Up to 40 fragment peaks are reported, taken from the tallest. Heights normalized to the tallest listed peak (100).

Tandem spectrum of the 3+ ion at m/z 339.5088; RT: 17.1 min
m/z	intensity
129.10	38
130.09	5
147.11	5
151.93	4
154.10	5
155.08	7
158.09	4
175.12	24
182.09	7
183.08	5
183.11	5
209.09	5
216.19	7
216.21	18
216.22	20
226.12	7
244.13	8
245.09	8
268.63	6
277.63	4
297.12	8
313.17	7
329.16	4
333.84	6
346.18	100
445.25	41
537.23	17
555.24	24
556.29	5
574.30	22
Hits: {"QADKEVGNR": 0.99}
Modifications: none; Elemental formula: C40H69N15O16; Monoisotopic mass: 1015.5047 Da; Precursor mass error: -0.1 ppm; Matched intensity: 61%; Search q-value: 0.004; Protein: Protein RecA (recA, B9L7U2); Position in protein: 233-241; Observed mass: 1015.505 Da
Peaks accounted for: 158.09 [y1-NH3] | 175.12 [y1] | 182.09 [b2-H2O] | 183.08 [b2-NH3] | 244.13 [int DK] | 277.63 [b5-H2O++] | 297.12 [b3-H2O] | 329.16 [y3-NH3] | 333.84 [precursor-NH3+++] | 346.18 [y3] | 445.25 [y4] | 555.24 [b5-NH3] | 556.29 [y5-H2O] | 574.30 [y5]

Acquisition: Biological source: Nautilia sp. PV-1. Sample conditions: strain: PV-1; material: cells; genome: NZ_CP026530. Protein digestion was performed with trypsin. Which instrument? Q Exactive HF.